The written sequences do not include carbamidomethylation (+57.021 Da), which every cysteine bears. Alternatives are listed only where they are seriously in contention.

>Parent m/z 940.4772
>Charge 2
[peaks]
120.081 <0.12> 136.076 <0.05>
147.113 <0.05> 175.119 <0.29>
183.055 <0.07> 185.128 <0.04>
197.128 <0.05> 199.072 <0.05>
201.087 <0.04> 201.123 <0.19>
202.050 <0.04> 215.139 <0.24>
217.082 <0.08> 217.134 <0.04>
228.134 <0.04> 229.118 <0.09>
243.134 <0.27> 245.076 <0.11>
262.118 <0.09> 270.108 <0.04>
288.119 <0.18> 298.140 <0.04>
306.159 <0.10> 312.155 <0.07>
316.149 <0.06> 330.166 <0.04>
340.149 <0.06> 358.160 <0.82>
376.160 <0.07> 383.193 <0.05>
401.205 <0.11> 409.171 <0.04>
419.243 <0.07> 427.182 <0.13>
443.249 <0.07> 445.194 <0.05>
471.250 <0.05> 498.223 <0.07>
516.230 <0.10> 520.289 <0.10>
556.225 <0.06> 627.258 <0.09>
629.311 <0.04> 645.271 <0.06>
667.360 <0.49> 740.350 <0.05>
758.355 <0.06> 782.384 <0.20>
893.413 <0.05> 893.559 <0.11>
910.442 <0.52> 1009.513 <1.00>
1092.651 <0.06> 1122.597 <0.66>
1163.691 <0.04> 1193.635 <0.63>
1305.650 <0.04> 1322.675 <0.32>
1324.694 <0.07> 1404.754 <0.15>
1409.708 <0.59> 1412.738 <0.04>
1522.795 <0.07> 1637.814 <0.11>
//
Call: LEDLSEAIVQDFTLMR
ID confidence: very high
PTMs: none
Elemental formula: C82H134N20O28S
Calculated monoisotopic mass: 1878.9397 Da
Precursor error: +0.1 ppm
Bonds covered: 14 of 15
Precursor neutral mass: 1878.940 Da
What each peak is: 120.081 -> imm F | 175.119 -> y1 | 185.128 -> internal AI | 199.072 -> internal SE-H2O | 201.087 -> internal EA | 201.123 -> internal LS | 215.139 -> a2 | 217.082 -> internal SE | 228.134 -> internal VQ | 229.118 -> internal DL | 243.134 -> b2 | 245.076 -> internal ED | 270.108 -> internal SEA-H2O | 288.119 -> internal SEA | 298.140 -> internal DLS-H2O | 306.159 -> y2 | 316.149 -> internal DLS | 330.166 -> a3 | 340.149 -> b3-H2O | 358.160 -> b3 | 401.205 -> internal LSEA | 419.243 -> y3 | 445.194 -> internal EDLS | 520.289 -> y4 | 667.360 -> y5 | 740.350 -> b7-H2O | 758.355 -> b7 | 782.384 -> y6 | 893.413 -> y7-NH3 | 910.442 -> y7 | 1009.513 -> y8 | 1122.597 -> y9 | 1193.635 -> y10 | 1305.650 -> y11-NH3 | 1322.675 -> y11 | 1409.708 -> y12 | 1522.795 -> y13 | 1637.814 -> y14

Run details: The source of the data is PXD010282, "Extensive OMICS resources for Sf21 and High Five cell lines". Species in the dataset: Spodoptera frugiperda and Trichoplusia ni. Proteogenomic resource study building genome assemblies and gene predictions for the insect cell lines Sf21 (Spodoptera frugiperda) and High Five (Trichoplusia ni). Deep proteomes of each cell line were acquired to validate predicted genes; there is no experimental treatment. Recorded for this sample: strain: Sf21; material: cells; extract: tryptic peptides, high pH reversed-phase prefractionated; method: MaxQuant Andromeda peak list, HCD FTMS. Digested with trypsin. Fragments with a clear isotope pattern were recalculated as singly charged ions.